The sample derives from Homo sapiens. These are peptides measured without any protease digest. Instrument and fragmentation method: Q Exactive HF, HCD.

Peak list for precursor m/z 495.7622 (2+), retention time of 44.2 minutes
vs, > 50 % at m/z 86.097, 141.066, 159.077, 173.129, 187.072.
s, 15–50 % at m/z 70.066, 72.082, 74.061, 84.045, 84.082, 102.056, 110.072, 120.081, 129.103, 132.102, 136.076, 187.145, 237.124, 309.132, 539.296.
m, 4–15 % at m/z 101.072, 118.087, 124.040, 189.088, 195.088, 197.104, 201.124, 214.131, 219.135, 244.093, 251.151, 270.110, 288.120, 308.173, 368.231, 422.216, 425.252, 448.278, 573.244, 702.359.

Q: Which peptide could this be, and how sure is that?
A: GEENLKTSI
Estimated confidence: 95%

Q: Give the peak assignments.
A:
imm T: 74.061
imm E-H2O: 84.045
imm K-NH3: 84.082
imm L/I: 86.097
imm E: 102.056
y(1): 132.102
a(2): 159.077
b(2): 187.072
y(2)-H2O: 201.124
y(2): 219.135
a(3): 288.120
y(4): 448.278

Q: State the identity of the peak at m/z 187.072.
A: It is b(2) at m/z 187.072: the first 2 residues (GE), charge 1+.